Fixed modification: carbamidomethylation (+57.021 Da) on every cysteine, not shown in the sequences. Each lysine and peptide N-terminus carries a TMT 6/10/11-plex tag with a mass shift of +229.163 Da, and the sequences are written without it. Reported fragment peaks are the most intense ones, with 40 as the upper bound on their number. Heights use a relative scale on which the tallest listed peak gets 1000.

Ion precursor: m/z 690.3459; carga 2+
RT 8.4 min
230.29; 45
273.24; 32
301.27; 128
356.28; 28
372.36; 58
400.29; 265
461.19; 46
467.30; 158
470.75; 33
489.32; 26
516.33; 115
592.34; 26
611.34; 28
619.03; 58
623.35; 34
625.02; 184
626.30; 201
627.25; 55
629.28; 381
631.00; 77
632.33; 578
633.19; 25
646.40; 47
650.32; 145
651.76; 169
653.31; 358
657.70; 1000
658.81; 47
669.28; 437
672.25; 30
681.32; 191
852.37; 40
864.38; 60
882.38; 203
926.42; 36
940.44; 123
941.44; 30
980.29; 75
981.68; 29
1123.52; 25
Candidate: AVPSS(+79.97)PAGSAAR
Confidence in the match: favoured, 75%
Could also be: AVPS(+79.97)SPAGSAAR (outside chance, 15%)
Organism: Homo sapiens
Fragment annotation under the best match:
y5	461.19
y7	629.28
y10	980.29
b1	301.27
b2	400.29
y7-18	611.34
y10-98	882.38
b5-98	653.31
a1	273.24
a2	372.36
p-18(2+)	681.32

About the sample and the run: Sample from Homo sapiens. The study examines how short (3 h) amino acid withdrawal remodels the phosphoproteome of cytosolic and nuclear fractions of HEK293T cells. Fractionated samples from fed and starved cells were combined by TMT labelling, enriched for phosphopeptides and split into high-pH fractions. Recorded for this sample: strain: HEK293T; material: cells; extract: phosphopeptide enrichment (Fe-NTA); fraction: 4. Digestion protease: trypsin. Acquisition: CID on Orbitrap Fusion Lumos. Fragment tolerance: 0.5 m/z.